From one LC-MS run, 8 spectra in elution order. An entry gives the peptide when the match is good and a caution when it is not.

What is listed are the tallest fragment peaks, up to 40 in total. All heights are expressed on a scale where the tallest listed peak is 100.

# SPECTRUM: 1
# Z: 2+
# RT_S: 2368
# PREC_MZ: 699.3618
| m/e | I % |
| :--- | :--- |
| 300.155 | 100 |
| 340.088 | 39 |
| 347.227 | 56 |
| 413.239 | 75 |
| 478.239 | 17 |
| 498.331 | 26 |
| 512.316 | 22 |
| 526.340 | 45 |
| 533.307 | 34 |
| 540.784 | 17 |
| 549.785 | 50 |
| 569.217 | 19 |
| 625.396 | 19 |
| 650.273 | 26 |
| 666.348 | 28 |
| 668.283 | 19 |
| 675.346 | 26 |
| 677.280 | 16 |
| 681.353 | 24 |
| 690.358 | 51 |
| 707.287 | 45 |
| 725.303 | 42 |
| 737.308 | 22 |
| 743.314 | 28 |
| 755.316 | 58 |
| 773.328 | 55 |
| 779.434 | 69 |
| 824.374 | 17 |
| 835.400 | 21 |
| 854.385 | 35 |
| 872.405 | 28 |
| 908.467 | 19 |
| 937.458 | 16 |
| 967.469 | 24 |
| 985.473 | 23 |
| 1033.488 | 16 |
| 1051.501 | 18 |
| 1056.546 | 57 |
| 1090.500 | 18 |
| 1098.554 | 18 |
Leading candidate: GLELLVSEGESIK and an aluminium ion in place of three protons (+23.958 Da), position not fixed by the fragments
Estimated probability: 40%
Assigned peaks:
ion	m/z
b3	300.155
y3	347.227
b4	413.239
y10-H2O(2+)	540.784
y10(2+)	549.785
b6	625.396
y6-H2O	668.283
prec-H2O(2+)	690.358
y7-H2O	755.316
y7	773.328
y8-H2O	854.385
y8	872.405
y9-H2O	967.469
y9	985.473
b10-H2O	1033.488
b10	1051.501
y10	1098.554

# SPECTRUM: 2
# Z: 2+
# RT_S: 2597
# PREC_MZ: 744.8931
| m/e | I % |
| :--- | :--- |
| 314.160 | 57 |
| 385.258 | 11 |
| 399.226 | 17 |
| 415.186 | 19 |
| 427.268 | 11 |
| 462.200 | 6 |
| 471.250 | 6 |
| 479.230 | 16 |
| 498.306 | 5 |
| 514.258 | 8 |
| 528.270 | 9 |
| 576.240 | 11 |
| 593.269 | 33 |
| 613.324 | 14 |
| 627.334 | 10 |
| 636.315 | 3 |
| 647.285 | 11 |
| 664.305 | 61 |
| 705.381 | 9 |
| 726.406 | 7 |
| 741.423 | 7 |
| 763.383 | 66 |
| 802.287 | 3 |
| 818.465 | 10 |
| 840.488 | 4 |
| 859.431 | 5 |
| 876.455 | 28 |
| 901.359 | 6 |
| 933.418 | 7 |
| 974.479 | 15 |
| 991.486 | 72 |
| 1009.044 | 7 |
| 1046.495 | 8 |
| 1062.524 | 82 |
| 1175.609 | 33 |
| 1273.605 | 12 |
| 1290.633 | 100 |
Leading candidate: VVDLADIVANNW[Dioxidation]K
Estimated probability: 90%
Modified residues: dioxidation on W12
Molecular formula: C66H105N17O22
Theoretical neutral mass: 1487.7620 Da
Error: +6.5 ppm
Matched intensity: 75%
Assigned peaks:
ion	m/z
VDLA internal	399.226
DLAD internal	415.186
y3-NH3	462.200
y3	479.230
y4-NH3	576.240
y4	593.269
b6	613.324
y5-NH3	647.285
y5	664.305
b7	726.406
y6	763.383
y7-NH3	859.431
y7	876.455
y8	991.486
y9	1062.524
y10	1175.609
y11-NH3	1273.605
y11	1290.633

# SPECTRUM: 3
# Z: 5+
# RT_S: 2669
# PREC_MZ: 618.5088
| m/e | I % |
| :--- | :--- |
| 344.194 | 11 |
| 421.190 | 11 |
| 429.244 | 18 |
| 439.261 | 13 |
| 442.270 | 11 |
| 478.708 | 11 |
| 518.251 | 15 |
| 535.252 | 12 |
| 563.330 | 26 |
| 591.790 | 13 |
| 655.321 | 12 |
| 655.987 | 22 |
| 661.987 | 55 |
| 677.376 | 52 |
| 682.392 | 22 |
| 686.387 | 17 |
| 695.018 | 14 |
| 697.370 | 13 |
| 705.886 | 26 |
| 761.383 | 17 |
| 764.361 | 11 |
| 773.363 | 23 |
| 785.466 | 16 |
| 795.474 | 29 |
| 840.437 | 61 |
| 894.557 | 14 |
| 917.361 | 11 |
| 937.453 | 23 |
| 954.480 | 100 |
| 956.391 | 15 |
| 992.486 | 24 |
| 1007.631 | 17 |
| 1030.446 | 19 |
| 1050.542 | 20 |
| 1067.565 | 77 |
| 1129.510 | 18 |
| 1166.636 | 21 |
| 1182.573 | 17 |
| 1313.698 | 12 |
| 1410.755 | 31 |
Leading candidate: YAAISQDSGLVPIVEPEILLDGEHDIDR with an aluminium ion in place of three protons (+23.958 Da) (unlocalised)
Estimated probability: 40%
Assigned peaks:
ion	m/z
y7(2+)	421.190
y8(2+)	478.708
y4	518.251
y9(2+)	535.252
y10(2+)	591.790
y5	655.321
y13(2+)	761.383
b9	917.361
y8	956.391
b10	1030.446
b11	1129.510
y10	1182.573

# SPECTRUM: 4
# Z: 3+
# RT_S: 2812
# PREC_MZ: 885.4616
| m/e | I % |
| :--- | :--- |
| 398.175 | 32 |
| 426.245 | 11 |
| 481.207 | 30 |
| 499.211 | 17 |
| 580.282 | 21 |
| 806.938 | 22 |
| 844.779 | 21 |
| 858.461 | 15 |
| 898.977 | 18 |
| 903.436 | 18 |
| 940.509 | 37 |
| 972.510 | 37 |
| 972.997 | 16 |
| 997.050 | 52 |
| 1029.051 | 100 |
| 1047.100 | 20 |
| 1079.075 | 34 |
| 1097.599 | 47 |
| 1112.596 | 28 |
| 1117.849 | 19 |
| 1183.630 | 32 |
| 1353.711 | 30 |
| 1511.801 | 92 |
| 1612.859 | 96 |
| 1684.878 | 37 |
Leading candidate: DPNATVIM[Oxidation]LATGTGIAPFRSFLW[Dioxidation]K
Estimated probability: 35%
Assigned peaks:
ion	m/z
b4	398.175
b5-H2O	481.207
b5	499.211
b6-H2O	580.282
y14(2+)	806.938
y16(2+)	898.977
y17-CH4SO(2+)	940.509
y17(2+)	972.510
y18-CH4SO(2+)	997.050
y18(2+)	1029.051
y8	1112.596
y9	1183.630
y11	1353.711
y13	1511.801
y14	1612.859

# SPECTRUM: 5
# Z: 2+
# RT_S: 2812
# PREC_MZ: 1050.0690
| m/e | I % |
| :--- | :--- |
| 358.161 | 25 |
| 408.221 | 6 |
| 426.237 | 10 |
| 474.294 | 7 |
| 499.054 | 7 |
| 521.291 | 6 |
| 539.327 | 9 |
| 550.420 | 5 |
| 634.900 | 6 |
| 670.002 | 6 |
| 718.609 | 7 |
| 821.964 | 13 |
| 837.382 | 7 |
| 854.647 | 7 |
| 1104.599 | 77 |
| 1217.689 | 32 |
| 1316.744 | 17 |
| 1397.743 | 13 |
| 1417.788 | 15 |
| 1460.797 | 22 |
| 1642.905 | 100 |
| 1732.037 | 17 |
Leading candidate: DIEVPQTVLPDTVFEAVVK
Estimated probability: 90%
Modified residues: none
Molecular formula: C96H155N21O31
Theoretical neutral mass: 2098.1198 Da
Error: +1.7 ppm
Matched intensity: 70%
Protein's organism: Arabidopsis thaliana
Assigned peaks:
ion	m/z
b3	358.161
VPQT internal	426.237
y15(2+)	821.964
y10	1104.599
y11	1217.689
y12	1316.744
y13	1417.788
y15	1642.905

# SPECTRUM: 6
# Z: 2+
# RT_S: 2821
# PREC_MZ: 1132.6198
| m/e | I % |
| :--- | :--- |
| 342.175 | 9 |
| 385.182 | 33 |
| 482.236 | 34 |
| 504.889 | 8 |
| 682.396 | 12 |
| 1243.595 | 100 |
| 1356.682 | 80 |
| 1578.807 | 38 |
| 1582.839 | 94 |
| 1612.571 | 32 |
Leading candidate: GALNVGAVLILPEGFELAPP[Oxidation]DR
Estimated probability: 15%
Not ruled out: GALNVGAVLILPEGFELAP[Oxidation]PDR, probability 15%; GALNVGAVLILP[Oxidation]EGFELAPPDR, probability 10%
Assigned peaks under the best match:
ion	m/z
NVGA internal	342.175
y3-H2O	385.182
y4-H2O	482.236
b8	682.396
y11	1243.595
y12	1356.682
y14	1582.839

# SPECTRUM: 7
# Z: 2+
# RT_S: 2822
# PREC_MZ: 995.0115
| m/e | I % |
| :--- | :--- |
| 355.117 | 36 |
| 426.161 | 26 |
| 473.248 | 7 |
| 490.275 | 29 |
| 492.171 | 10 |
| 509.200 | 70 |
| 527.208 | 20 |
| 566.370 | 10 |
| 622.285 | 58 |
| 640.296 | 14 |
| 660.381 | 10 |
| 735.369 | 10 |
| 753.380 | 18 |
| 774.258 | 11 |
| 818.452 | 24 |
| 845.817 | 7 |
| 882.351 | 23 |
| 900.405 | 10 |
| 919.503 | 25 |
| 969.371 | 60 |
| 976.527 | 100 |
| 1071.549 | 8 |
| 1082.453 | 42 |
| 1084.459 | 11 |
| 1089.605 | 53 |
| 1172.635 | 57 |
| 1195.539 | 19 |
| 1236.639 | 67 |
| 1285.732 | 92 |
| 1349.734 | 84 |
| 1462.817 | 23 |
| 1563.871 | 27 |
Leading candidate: [Formyl]-DPNATIIM[Oxidation]LGTGTGIAPFR
Estimated probability: 80%
Assigned peaks:
ion	m/z
b4	426.161
y4-NH3	473.248
y4	490.275
b5-H2O	509.200
b5	527.208
b6-H2O	622.285
b6	640.296
y6	660.381
b7-H2O	735.369
b7	753.380
y8	818.452
b8	900.405
y9	919.503
y10	976.527
y11	1089.605
y12-CH4SO	1172.635
y12	1236.639
y13-CH4SO	1285.732
y13	1349.734
y14	1462.817
y15	1563.871

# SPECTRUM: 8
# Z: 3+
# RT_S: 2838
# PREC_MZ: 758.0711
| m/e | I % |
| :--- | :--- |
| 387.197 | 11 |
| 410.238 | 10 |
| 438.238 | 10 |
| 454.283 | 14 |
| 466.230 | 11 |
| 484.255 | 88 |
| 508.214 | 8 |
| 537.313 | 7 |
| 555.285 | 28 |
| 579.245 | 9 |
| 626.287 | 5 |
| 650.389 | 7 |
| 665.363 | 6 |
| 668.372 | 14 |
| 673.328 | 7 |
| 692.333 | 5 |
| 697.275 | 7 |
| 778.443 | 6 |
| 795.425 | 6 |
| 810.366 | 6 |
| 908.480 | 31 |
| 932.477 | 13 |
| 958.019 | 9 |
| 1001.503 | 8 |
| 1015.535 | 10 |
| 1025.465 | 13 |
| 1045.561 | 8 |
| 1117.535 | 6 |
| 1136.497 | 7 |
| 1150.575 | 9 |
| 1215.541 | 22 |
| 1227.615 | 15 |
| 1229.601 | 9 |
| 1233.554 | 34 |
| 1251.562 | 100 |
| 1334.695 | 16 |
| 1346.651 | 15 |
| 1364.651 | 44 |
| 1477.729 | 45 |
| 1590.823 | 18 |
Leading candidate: GALNVGAVLILPEGFELAPPDR with an aluminium ion in place of three protons (+23.958 Da) (unlocalised)
Estimated probability: 40%
Assigned peaks:
ion	m/z
y3	387.197
b5-NH3	438.238
y4	484.255
y5	555.285
y11(2+)	626.287
b8-NH3	665.363
y6	668.372
PEGFE[Cation:Al]L internal	697.275
b9-NH3	778.443
y9	1025.465
y10-H2O	1136.497
y11-H2O	1233.554
y11	1251.562
y12-H2O	1346.651
y12	1364.651
y13	1477.729
y14	1590.823

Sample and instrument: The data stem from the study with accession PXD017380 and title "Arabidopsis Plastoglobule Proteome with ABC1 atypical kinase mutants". The biological source of the sample is Arabidopsis thaliana. Conditions of this sample: strain: Col-0; time: 2.5 weeks growth; medium: soil, 16 hour photoperiod. For digestion, trypsin was used. MS instrument: Q Exactive.